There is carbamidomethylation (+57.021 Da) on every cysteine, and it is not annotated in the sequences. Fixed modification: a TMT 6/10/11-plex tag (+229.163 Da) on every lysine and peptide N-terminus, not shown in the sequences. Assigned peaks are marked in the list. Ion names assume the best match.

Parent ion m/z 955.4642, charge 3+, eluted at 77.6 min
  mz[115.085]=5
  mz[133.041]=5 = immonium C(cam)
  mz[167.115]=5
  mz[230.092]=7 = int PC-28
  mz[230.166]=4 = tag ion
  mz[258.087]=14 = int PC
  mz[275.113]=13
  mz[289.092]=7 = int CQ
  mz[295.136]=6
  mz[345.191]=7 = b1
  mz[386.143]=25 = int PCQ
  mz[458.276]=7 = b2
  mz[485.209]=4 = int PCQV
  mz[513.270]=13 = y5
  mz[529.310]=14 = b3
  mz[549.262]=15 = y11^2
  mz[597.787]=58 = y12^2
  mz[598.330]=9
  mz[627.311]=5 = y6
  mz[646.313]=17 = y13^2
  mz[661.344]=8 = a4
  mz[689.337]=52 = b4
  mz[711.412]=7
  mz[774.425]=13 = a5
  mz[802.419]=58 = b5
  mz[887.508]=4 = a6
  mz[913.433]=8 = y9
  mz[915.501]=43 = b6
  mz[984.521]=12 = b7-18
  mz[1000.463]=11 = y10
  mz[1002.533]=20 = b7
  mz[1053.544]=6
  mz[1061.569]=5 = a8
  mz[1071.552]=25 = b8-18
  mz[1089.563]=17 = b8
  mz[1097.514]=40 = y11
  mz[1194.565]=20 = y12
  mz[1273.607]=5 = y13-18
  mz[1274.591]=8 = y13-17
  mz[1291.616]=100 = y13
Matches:
1) DLACIISSPCQVPPPSGTQNPSGPR, firm, 99%
Mods: only the fixed ones
Molecular formula: C118[13C]4H199N34[15N]O40S2
Calculated monoisotopic mass: 2863.4160 Da
Mass error: -15.8 ppm
Matched intensity: 93%
Backbone bonds with an ion: 15 of 24
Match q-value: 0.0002
From protein: NAC-alpha domain-containing protein 1 (Nacad, Q5SWP3)
Position in protein: 1232-1256
Protein's organism: Mus musculus
Neutral mass: 2863.371 Da
Order taken from the database: P9-V12, G17-Q19, P21-R25

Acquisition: The sample analysed here came from Mus musculus. The sample: run type: fraction series; material: striatum; mixed conditions: vehicle + L-dopa and sitagliptin + L-dopa; fraction: fraction 09. Protease for the digest: trypsin. Note that the data were acquired on Orbitrap Exploris 240 with HCD fragmentation.